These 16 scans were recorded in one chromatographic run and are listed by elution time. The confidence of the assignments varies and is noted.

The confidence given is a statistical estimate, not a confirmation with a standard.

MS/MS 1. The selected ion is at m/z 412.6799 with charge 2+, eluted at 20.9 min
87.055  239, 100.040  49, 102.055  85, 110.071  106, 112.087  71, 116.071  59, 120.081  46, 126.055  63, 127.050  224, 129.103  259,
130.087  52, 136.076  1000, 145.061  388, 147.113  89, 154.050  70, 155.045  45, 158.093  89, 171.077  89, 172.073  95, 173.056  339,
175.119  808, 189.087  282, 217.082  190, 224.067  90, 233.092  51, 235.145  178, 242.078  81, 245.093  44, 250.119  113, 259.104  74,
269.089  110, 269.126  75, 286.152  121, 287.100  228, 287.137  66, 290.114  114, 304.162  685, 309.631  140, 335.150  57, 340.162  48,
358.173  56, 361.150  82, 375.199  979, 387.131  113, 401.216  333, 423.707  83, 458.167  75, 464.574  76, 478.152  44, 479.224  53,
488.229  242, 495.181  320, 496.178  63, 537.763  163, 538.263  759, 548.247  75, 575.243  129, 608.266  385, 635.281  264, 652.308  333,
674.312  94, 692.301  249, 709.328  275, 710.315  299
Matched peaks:
175.12 y1
304.16 y2
375.20 y3
538.26 y4
652.31 y5
709.33 y6
173.06 b2
287.10 b3
158.09 y1-NH3
286.15 y2-H2O
287.14 y2-NH3
358.17 y3-NH3
635.28 y5-NH3
692.30 y6-NH3
155.05 b2-H2O
269.09 b3-H2O
145.06 a2
259.10 a3
172.07 internal GN
87.06 N immonium
102.06 E immonium
112.09 R-NH3 immonium
136.08 Y immonium
Shortlist:
#1 N(+0.98)GNYAER - very high, 99%
Precursor error: -1.0 ppm
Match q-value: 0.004
Precursor neutral mass: 823.345 Da

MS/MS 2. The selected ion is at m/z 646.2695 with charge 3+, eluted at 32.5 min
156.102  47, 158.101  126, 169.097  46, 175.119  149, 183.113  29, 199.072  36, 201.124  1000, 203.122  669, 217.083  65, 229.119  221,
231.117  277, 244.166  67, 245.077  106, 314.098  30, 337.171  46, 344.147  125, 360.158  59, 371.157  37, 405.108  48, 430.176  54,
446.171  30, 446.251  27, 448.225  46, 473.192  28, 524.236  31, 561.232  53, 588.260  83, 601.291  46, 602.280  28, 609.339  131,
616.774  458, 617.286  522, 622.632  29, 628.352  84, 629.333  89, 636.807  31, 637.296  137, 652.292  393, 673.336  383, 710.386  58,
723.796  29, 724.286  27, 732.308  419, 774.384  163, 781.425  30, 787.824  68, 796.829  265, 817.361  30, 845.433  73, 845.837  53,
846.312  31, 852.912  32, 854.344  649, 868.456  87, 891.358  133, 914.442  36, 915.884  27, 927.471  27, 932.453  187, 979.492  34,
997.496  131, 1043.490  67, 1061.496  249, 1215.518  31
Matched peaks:
175.12 y1
891.36 y8
524.24 y9^2
588.26 y11^2
616.77 y12^2
652.29 y13^2
732.31 y14^2
796.83 y15^2
854.34 y16^2
229.12 b2
344.15 b3
473.19 b4
1215.52 y12-NH3
723.80 y14-NH3^2
787.82 y15-H2O^2
845.84 y16-NH3^2
201.12 a2
217.08 internal DE-CO
245.08 internal DE
405.11 internal DEC(+57.02)
Shortlist:
#1 DIDEC(+57.02)AGGARPC(+57.02)GGGQC(+57.02)R at M+1 - very high, 99%
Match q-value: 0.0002
Precursor neutral mass: 1935.787 Da (M+1 peak)

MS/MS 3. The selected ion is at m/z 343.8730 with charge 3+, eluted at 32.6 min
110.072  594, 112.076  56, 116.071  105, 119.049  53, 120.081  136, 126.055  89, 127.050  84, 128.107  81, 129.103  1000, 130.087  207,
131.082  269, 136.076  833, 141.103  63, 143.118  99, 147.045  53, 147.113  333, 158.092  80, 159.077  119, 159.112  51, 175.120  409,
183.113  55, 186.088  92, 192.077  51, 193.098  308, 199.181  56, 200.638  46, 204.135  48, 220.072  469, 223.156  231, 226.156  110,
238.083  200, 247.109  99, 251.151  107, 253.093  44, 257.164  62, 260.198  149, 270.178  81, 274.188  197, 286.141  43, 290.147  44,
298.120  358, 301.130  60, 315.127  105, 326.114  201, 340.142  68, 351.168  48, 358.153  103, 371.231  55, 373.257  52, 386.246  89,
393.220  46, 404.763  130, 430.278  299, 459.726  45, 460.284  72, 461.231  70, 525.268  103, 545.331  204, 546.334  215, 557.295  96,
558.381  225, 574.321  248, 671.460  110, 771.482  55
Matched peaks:
175.12 y1
274.19 y2
373.26 y3
430.28 y4
671.46 y6
404.76 y7^2
270.18 y7^3
358.15 b3
158.09 y1-NH3
257.16 y2-NH3
340.14 b3-H2O
193.10 a2
110.07 H immonium
136.08 Y immonium
Shortlist:
#1 GYHIKGVVR at M+1 - very high, 99%
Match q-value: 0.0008
Precursor neutral mass: 1028.597 Da (M+1 peak)

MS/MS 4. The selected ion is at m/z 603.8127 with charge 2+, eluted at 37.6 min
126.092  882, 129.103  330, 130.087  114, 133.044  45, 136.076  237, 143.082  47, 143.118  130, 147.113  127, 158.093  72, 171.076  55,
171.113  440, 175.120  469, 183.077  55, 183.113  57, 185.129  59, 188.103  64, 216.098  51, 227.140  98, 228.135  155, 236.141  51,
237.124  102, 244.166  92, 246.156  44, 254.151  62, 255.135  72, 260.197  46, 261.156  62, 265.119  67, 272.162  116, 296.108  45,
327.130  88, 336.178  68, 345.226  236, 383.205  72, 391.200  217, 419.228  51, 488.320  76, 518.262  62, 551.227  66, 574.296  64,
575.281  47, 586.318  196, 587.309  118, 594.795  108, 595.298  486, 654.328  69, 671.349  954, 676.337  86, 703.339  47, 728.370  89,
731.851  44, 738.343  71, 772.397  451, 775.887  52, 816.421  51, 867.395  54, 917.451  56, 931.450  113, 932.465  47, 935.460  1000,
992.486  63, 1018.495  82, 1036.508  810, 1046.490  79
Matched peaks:
175.12 y1
246.16 y2
345.23 y3
574.30 y5
671.35 y6
336.18 y6^2
772.40 y7
935.46 y8
1036.51 y9
171.11 b1
272.16 b2
158.09 y1-NH3
654.33 y6-NH3
917.45 y8-H2O
1018.50 y9-H2O
254.15 b2-H2O
255.14 b2-NH3
518.26 b4-H2O
143.12 a1
244.17 a2
595.30 precursor-NH3^2
237.12 internal TY-CO
265.12 internal TY
327.13 internal PND
136.08 Y immonium
Shortlist:
#1 (+42.01)-KTYTPNDVAR - high, 90%
Precursor error: +5.6 ppm
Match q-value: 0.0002
Precursor neutral mass: 1205.611 Da

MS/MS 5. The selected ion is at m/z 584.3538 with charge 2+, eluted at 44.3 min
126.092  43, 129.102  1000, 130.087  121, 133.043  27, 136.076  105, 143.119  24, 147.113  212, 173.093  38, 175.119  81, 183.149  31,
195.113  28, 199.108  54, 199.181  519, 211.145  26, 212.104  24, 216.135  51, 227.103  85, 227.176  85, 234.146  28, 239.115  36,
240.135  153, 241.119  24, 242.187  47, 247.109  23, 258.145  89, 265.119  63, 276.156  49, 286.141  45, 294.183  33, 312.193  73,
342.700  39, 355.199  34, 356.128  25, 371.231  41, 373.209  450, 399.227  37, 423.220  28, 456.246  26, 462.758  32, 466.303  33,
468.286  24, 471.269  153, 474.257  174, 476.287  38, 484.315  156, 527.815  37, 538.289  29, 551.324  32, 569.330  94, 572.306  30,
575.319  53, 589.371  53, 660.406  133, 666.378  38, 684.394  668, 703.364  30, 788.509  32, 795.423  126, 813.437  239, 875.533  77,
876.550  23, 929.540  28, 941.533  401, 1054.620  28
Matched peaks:
147.11 y1
276.16 y2
373.21 y3
474.26 y4
684.39 y6
342.70 y6^2
813.44 y7
941.53 y8
471.27 y8^2
1054.62 y9
527.82 y9^2
227.18 b2
484.32 b4
129.10 y1-H2O
130.09 y1-NH3
258.15 y2-H2O
355.20 y3-H2O
456.25 y4-H2O
569.33 y5-H2O
666.38 y6-H2O
795.42 y7-H2O
462.76 y8-NH3^2
466.30 b4-H2O
875.53 b8-NH3
199.18 a2
183.15 internal PI-CO
199.11 internal TP
211.15 internal PI
227.10 internal EP
242.19 internal IK
294.18 internal PIT-H2O
312.19 internal PIT
371.23 internal IKE
468.29 internal IKEP
538.29 internal PITPE
Shortlist:
#1 LIKEPITPEK - very high, 99%
Precursor error: +1.7 ppm
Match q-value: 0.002
Precursor neutral mass: 1166.693 Da
Cleavage: one end was not made by the enzyme

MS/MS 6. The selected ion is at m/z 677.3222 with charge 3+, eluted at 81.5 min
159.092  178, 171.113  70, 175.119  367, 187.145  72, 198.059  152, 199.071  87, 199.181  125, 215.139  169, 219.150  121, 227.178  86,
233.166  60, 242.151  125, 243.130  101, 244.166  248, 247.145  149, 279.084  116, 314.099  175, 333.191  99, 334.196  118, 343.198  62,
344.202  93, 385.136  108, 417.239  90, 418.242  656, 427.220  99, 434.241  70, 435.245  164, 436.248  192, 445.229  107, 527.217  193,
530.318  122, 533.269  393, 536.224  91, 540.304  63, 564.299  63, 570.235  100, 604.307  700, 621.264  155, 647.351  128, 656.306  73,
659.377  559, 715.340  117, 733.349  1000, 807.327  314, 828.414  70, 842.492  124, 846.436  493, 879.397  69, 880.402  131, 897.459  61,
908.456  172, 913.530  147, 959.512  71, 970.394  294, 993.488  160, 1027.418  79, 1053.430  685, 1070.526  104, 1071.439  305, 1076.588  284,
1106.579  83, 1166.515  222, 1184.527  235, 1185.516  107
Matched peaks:
175.12 y1
418.24 y4
533.27 y5
604.31 y6
733.35 y7
846.44 y8
959.51 y9
199.07 b2
314.10 b3
385.14 b4
621.26 b6
807.33 b8
970.39 b9
1071.44 b10
536.22 b10^2
1184.53 b11
715.34 y7-H2O
1053.43 b10-H2O
527.22 b10-H2O^2
1166.52 b11-H2O
171.11 internal AV
187.15 internal TL-CO
199.18 internal LL-CO
215.14 internal TL
227.18 internal LL
Shortlist:
#1 (+26.02)-DGDAVHGEYTLLEADGSVR - low, 60%
#2 something unlisted - low, 40%
Precursor neutral mass: 2028.945 Da

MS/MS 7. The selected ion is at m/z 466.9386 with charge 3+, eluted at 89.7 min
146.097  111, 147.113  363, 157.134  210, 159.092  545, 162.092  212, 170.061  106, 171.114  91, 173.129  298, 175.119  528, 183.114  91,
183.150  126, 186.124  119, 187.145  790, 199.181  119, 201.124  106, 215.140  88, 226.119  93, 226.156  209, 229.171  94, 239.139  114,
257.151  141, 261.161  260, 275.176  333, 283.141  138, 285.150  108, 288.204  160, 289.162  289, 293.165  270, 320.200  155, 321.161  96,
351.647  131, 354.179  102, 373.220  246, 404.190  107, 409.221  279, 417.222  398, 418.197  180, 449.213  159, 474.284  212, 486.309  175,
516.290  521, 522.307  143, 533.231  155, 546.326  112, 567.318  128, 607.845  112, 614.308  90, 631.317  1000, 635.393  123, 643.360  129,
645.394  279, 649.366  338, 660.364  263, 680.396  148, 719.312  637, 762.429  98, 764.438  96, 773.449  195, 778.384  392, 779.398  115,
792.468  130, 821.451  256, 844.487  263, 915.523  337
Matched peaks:
175.12 y1
288.20 y2
474.28 y3
660.36 y4
773.45 y5
844.49 y6
915.52 y7
607.85 y10^2
643.36 y11^2
157.13 a2
159.09 W immonium
Shortlist:
#1 LAGGK(+57.02)AALWWLR - low, 60%
#2 (+57.02)-LAGGKAALWWLR - very low, 10%
#3 something unlisted - very low, 30%
These differ only in where the modification sits.
Precursor neutral mass: 1397.794 Da

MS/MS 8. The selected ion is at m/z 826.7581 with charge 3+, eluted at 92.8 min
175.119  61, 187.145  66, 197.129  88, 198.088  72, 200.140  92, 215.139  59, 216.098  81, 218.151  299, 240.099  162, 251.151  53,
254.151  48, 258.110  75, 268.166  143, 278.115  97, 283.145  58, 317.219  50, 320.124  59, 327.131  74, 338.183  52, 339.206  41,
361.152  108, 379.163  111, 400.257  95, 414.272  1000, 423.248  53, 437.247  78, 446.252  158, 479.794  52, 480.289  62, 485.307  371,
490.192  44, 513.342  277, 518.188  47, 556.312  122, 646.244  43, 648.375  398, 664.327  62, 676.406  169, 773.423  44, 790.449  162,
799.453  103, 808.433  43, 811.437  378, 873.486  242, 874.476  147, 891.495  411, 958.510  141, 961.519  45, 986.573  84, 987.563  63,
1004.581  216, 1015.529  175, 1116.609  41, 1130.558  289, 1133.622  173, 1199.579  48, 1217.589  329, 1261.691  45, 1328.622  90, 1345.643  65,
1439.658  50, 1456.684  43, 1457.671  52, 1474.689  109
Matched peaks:
218.15 y2
317.22 y3
414.27 y4
485.31 y5
648.38 y6
811.44 y7
958.51 y8
1015.53 y9
1130.56 y10
1217.59 y11
1345.64 y12
1474.69 y13
200.14 b2
400.26 b4
513.34 b5
676.41 b6
790.45 b7
891.50 b8
446.25 b8^2
1004.58 b9
1133.62 b10
1261.69 b11
1199.58 y11-H2O
1328.62 y12-NH3
664.33 y12-H2O^2
1456.68 y13-H2O
1457.67 y13-NH3
773.42 b7-NH3
873.49 b8-H2O
874.48 b8-NH3
437.25 b8-H2O^2
986.57 b9-H2O
987.56 b9-NH3
187.15 internal TI-CO
197.13 internal PV
198.09 internal NT-H2O
215.14 internal TI
216.10 internal NT
240.10 internal EQ-H2O
258.11 internal EQ
268.17 internal APV
278.12 internal YN
320.12 internal N(+0.98)GF
339.21 internal APVA
361.15 internal YNT-H2O
379.16 internal YNT
Shortlist:
#1 KASLIYNTIEQSN(+0.98)GFYYAPVAK - very high, 99%
Precursor error: +1.9 ppm
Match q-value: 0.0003
Precursor neutral mass: 2477.252 Da

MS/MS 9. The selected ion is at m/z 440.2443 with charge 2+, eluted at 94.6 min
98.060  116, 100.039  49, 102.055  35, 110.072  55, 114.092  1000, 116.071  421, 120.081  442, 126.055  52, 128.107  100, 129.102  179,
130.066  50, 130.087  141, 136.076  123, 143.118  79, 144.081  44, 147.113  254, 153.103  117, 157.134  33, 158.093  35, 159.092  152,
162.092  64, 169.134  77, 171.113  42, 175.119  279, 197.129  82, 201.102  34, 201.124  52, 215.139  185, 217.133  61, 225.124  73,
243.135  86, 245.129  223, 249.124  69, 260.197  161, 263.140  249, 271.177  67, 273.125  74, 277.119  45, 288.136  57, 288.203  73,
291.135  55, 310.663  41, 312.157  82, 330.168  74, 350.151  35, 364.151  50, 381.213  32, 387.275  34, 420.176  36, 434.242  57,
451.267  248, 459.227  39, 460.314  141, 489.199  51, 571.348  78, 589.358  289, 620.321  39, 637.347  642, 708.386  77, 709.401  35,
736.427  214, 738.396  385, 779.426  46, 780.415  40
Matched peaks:
147.11 y1
260.20 y2
460.31 y4
589.36 y5
736.43 y6
291.14 b2
420.18 b3
129.10 y1-H2O
130.09 y1-NH3
571.35 y5-H2O
273.13 b2-H2O
489.20 b4-H2O
116.07 a1
263.14 a2
312.16 internal ESL-H2O
330.17 internal ESL
364.15 internal FES
102.06 E immonium
120.08 F immonium
Shortlist:
#1 (+42.01)-TFESLLK - high, 90%
Precursor error: -1.0 ppm
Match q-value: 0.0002
Precursor neutral mass: 878.474 Da

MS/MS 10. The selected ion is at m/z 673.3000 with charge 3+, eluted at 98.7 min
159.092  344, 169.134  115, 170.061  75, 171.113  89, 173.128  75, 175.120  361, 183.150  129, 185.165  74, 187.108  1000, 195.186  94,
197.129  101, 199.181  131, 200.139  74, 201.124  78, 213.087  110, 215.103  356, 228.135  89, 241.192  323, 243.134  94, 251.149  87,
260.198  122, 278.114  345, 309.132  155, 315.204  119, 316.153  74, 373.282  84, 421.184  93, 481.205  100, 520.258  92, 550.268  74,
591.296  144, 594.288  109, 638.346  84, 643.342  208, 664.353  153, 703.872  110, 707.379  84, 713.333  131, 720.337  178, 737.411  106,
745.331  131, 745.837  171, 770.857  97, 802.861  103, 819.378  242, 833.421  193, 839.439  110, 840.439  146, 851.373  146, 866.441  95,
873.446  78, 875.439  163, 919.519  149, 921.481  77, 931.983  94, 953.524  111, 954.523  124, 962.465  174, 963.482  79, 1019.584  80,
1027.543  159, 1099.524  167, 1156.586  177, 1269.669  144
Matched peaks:
175.12 y1
421.18 y3
520.26 y4
591.30 y5
720.34 y6
833.42 y7
962.47 y8
1099.52 y9
550.27 y9^2
745.33 y12^2
851.37 y14^2
215.10 b2
316.15 b3
713.33 y12-CH4SO^2
819.38 y14-CH4SO^2
187.11 a2
159.09 W immonium
745.84 y12^2 13C
Shortlist:
#1 DVTPDWGM(+15.99)HELEAVMDR at M+1 - moderate, 70%
#2 DVTPDW(+15.99)GMHELEAVMDR at M+1 - very low, 25%
These differ only in where the modification sits.
Precursor neutral mass: 2016.878 Da (M+1 peak)

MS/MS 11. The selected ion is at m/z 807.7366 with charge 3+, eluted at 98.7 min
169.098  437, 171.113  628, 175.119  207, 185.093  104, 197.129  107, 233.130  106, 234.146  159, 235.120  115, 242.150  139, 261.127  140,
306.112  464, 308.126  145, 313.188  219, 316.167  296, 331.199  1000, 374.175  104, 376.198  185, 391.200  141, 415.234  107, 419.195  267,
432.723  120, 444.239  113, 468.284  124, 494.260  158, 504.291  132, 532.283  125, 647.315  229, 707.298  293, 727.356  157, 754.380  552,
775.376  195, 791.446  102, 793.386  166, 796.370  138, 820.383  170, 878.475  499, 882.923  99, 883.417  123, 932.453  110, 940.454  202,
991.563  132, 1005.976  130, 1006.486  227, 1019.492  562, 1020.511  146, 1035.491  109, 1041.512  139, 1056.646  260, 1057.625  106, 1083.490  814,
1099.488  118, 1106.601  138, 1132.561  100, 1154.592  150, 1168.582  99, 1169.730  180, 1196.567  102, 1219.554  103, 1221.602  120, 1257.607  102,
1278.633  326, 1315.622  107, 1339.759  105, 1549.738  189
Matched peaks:
234.15 y2
331.20 y3
494.26 y4
754.38 y6
940.45 y8
1315.62 y11
1549.74 y13
775.38 y13^2
882.92 y15^2
932.45 y16^2
1005.98 y17^2
1041.51 y18^2
171.11 b2
242.15 b3
313.19 y3-H2O
316.17 internal PAF
415.23 internal PAFV
883.42 y15^2 13C
1006.49 y17^2 13C
Shortlist:
#1 LGAPAFVSQPHFLDADPYYPSK at M+1 - very high, 99%
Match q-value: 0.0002
Precursor neutral mass: 2420.188 Da (M+1 peak)

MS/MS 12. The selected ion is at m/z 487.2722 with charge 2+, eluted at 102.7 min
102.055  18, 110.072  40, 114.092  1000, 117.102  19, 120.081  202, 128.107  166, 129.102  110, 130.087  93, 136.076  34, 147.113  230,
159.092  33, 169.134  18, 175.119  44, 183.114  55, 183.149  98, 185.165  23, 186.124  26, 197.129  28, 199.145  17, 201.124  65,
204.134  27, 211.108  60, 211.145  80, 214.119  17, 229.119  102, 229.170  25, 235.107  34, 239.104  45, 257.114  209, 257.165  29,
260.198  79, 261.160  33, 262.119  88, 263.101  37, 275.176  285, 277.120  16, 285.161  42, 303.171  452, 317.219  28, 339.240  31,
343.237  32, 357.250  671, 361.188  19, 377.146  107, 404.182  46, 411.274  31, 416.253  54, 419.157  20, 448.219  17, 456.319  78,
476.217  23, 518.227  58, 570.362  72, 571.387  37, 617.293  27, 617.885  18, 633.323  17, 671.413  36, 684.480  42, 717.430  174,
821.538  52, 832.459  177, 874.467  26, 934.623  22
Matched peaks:
147.11 y1
260.20 y2
357.25 y3
456.32 y4
570.36 y5
717.43 y6
832.46 y7
257.11 b2
404.18 b3
518.23 b4
617.29 b5
129.10 y1-H2O
130.09 y1-NH3
339.24 y3-H2O
239.10 b2-H2O
114.09 a1
229.12 a2
169.13 internal VP-CO
183.15 internal PL-CO
186.12 internal NV-CO
197.13 internal VP
211.15 internal PL
214.12 internal NV
235.11 internal DF-CO
262.12 internal FN
263.10 internal DF
361.19 internal FNV
377.15 internal DFN
476.22 internal DFNV
120.08 F immonium
Shortlist:
#1 (+42.01)-VDFNVPLK - high, 85%
#2 something unlisted - very low, 15%
Precursor error: +1.9 ppm
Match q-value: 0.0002
Precursor neutral mass: 972.530 Da

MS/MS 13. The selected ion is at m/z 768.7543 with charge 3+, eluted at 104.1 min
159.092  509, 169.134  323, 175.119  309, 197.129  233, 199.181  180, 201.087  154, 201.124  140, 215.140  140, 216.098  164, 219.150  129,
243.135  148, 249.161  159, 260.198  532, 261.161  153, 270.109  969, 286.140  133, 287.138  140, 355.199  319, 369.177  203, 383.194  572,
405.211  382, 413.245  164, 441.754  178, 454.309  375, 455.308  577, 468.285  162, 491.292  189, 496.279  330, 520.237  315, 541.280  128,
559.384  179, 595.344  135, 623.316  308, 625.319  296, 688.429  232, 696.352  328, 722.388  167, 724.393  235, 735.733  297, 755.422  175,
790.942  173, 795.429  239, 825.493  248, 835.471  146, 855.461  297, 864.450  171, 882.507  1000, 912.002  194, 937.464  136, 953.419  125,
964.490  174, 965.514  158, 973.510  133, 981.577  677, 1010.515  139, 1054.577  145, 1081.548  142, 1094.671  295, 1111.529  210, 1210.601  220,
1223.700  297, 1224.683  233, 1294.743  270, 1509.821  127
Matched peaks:
260.20 y2
559.38 y5
688.43 y6
825.49 y7
413.25 y7^2
882.51 y8
441.75 y8^2
981.58 y9
491.29 y9^2
1094.67 y10
1223.70 y11
1294.74 y12
1509.82 y14
755.42 y14^2
790.94 y15^2
855.46 y16^2
912.00 y17^2
1054.58 y20^2
735.73 y21^3
197.13 b2
369.18 b4
595.34 b6
724.39 b7
795.43 b8
1010.52 b10
1081.55 b11
1210.60 b12
973.51 b19^2
864.45 b9-H2O
964.49 b19-H2O^2
169.13 a2
201.09 internal EA
201.12 internal SL
215.14 internal LE-CO
216.10 internal SQ
243.14 internal LE
270.11 internal PGD
286.14 internal GDL
287.14 internal ASQ
383.19 internal PGDL
496.28 internal PGDLL
625.32 internal PGDLLE
Shortlist:
#1 VPGDLLEASQAEIVGHESLVLK - moderate, 75%
#2 something unlisted - very low, 25%
Precursor neutral mass: 2303.241 Da

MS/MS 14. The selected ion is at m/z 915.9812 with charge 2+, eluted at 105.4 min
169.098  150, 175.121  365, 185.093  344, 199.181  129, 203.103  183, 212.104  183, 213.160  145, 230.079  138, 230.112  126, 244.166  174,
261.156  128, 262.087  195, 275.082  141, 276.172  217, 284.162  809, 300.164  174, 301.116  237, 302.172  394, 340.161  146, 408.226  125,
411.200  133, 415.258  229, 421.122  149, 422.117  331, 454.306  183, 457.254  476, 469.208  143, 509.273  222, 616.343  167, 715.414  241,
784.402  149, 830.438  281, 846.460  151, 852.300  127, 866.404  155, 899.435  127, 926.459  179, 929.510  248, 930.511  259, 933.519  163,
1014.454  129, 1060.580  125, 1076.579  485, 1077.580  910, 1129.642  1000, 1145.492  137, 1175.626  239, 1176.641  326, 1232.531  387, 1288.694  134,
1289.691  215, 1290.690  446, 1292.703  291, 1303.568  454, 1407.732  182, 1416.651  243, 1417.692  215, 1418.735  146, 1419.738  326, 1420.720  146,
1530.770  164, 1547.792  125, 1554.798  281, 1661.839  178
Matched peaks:
175.12 y1
457.25 y4
933.52 y8
1129.64 y10
1292.70 y11
1407.73 y12
1554.80 y13
276.17 b2
Shortlist:
#1 FKFDYPVSYLIPGQR at M+1 - very high, 99%
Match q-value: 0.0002
Precursor neutral mass: 1829.948 Da (M+1 peak)

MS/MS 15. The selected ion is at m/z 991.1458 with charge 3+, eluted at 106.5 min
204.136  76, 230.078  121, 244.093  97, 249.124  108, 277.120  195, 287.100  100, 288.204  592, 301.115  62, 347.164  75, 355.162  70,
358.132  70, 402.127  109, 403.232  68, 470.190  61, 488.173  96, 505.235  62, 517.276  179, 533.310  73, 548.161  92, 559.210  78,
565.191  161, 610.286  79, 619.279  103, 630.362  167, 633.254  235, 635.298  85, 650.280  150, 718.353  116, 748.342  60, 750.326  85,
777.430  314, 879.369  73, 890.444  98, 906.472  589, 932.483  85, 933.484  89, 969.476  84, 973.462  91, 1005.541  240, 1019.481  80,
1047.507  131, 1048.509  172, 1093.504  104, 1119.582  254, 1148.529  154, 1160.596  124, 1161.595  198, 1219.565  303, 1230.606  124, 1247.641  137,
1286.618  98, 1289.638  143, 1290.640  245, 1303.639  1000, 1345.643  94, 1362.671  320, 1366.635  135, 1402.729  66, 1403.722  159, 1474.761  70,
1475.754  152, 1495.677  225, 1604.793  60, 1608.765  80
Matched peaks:
288.20 y2
403.23 y3
517.28 y4
630.36 y5
777.43 y6
906.47 y7
1005.54 y8
1119.58 y9
1247.64 y10
1362.67 y11
1475.75 y12
1604.79 y13
533.31 b5
890.44 b9
1019.48 b10
1148.53 b11
1219.57 b12
610.29 b12^2
1366.64 b13
1495.68 b14
748.34 b14^2
1608.77 b15
1230.61 y10-NH3
1345.64 y11-NH3
230.08 internal ND
244.09 internal DQ
249.12 internal FE-CO
277.12 internal FE
301.12 internal AND
505.24 internal FEID
Shortlist:
#1 KYGLAGANDEEAFEIDQNVEFLNDIR at M+1 - very high, 99%
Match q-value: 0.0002
Precursor neutral mass: 2970.416 Da (M+1 peak)

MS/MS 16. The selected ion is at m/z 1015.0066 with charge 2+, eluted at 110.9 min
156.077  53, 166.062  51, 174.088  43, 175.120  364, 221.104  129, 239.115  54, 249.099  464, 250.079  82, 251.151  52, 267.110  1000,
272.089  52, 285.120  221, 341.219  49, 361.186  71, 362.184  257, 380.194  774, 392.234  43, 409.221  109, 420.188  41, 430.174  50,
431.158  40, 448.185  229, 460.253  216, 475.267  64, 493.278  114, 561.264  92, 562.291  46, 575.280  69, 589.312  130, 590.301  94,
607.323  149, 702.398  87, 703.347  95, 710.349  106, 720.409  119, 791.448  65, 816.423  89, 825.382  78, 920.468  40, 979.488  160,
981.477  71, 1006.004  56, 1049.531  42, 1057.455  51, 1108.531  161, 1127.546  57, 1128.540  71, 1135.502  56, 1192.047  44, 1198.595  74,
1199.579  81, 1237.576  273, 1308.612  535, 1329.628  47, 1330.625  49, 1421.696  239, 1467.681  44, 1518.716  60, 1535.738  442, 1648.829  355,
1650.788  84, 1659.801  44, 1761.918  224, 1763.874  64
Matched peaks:
175.12 y1
361.19 y3
460.25 y4
575.28 y5
816.42 y7
979.49 y8
1108.53 y9
1237.58 y10
1308.61 y11
1421.70 y12
1535.74 y13
1648.83 y14
1761.92 y15
267.11 b2
380.19 b3
493.28 b4
607.32 b5
720.41 b6
791.45 b7
1049.53 b9
1518.72 y13-NH3
249.10 b2-H2O
362.18 b3-H2O
475.27 b4-H2O
589.31 b5-H2O
590.30 b5-NH3
702.40 b6-H2O
239.12 a2
1006.00 precursor-NH3^2
251.15 internal HL
341.22 internal LLN
Shortlist:
#1 EHLLNLAEEYLQDVADR at M+1 - very high, 99%
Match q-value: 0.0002
Precursor neutral mass: 2027.999 Da (M+1 peak)

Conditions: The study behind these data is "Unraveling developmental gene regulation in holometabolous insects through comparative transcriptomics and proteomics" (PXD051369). The sample was taken from Bombyx mori. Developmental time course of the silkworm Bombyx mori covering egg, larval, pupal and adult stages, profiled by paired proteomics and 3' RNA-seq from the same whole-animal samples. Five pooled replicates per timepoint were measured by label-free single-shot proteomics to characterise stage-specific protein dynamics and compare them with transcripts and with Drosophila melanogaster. Cryo-milled whole animals lysed in LDS/DTT, short NuPAGE gel run, in-gel trypsin digestion, C18 StageTips; 50 cm C18 nanoLC, Orbitrap Exploris 480, positive mode, top-20 DDA; MaxQuant LFQ. Sample conditions: material: whole animal; time: pupa, day 3 post-pupation; stage: pupa. Proteins were cut into peptides with trypsin. Mass spectrometer Orbitrap Exploris 480, fragmentation HCD.